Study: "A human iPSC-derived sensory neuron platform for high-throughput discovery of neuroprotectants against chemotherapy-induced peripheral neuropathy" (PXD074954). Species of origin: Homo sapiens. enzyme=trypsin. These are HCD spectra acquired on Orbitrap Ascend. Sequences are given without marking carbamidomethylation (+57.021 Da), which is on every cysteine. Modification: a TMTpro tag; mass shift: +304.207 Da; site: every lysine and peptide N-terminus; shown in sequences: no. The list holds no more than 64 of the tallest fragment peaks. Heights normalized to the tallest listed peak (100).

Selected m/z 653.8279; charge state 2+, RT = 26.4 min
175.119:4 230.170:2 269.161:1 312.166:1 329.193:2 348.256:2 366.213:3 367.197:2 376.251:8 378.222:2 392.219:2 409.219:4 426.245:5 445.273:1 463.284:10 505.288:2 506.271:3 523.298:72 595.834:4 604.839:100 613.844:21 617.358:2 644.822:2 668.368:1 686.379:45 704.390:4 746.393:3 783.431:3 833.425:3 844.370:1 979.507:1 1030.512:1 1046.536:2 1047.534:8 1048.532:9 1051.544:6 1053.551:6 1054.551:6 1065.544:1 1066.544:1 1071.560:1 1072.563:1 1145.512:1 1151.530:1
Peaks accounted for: 175.12 y1, 329.19 y3, 426.25 y4, 523.30 y5, 844.37 y8, 376.25 b1, 463.28 b2, 617.36 b4, 312.17 y3-NH3, 409.22 y4-NH3, 506.27 y5-NH3, 746.39 y8-H3PO4, 833.43 y9-H3PO4, 445.27 b2-H2O, 686.38 b5-H3PO4, 783.43 b6-H3PO4, 348.26 a1, 604.84 p-H3PO4(2+), 644.82 p-H2O(2+)
First choice: ASPGS(ph)PPPGR
How sure: 0.99
Modified residues: phosphorylation on S5 | Error: +0.7 ppm | Backbone bonds with an ion: 7 of 9 | Termini: one end was not made by the enzyme | Order not fixed by the main ion series: P3-G4, P8-G9